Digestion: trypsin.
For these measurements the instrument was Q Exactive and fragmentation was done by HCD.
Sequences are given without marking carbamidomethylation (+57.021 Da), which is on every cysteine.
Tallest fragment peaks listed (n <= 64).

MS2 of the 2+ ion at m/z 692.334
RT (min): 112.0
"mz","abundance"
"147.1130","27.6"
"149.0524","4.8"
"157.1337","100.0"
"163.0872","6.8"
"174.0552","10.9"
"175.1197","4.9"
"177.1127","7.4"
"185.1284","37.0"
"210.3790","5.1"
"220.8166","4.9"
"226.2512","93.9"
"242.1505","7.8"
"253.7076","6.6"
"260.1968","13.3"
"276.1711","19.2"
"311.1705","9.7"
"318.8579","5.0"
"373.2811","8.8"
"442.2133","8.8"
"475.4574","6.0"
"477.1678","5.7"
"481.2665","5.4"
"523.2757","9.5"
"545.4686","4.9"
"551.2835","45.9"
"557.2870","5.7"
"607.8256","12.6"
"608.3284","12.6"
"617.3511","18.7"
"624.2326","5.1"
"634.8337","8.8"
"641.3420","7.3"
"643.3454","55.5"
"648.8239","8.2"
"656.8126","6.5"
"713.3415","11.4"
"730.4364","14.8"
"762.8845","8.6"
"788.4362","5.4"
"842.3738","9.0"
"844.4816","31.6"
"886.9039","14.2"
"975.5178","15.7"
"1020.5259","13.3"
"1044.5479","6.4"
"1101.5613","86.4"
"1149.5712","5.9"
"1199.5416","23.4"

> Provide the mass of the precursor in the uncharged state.
Multiplying (m/z − 1.00728) by 2 gives a neutral mass of 1382.653 Da.

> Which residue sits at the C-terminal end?
Lysine, written K.

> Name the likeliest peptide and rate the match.
ALGS(+79.97)MNLDELLK, probability 99%

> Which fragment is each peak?
y1 = 147.11, a2 = 157.13, b2 = 185.13, b3 = 242.15, y2 = 260.20, b4-98 = 311.17, y3 = 373.28, b5-98 = 442.21, y10-98^2 = 551.28, y11-98^2 = 607.83, y11-98^2 13C = 608.33, y5 = 617.35, parent-98^2 = 643.35, y11^2 = 656.81, y6 = 730.44, y7 = 844.48, y8 = 975.52, y9-98 = 1044.55, y10-98 = 1101.56, y10 = 1199.54